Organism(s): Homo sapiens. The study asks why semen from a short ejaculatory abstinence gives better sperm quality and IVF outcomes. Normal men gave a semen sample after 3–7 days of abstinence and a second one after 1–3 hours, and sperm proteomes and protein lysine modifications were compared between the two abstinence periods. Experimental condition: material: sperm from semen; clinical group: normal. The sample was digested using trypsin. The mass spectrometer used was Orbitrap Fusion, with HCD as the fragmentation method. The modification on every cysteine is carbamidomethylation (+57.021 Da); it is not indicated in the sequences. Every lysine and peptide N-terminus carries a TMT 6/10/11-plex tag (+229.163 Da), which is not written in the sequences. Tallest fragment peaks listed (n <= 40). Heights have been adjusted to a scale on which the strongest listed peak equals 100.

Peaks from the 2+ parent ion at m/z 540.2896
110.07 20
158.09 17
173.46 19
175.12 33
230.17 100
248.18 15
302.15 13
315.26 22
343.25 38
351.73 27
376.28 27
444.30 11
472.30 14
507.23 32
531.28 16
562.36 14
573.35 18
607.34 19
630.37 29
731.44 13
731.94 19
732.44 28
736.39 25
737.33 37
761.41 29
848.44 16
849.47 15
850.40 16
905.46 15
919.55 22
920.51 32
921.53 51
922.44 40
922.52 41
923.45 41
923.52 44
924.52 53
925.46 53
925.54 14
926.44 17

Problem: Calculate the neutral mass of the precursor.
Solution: Taking the proton mass 1.00728 off the m/z and then multiplying by 2 gives 1078.565 Da.

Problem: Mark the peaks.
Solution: {"175.12": "y1+", "507.23": "y5+", "737.33": "y7+", "343.25": "b1+", "444.30": "b2+", "573.35": "b3+", "630.37": "b4+", "761.41": "b5+", "848.44": "b6+", "905.46": "b7+", "158.09": "y1-NH3+", "302.15": "y3-NH3+", "315.26": "a1+", "531.28": "p-H2O++", "230.17": "tag ion"}

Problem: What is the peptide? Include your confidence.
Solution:
* LTEGMSGR (99%)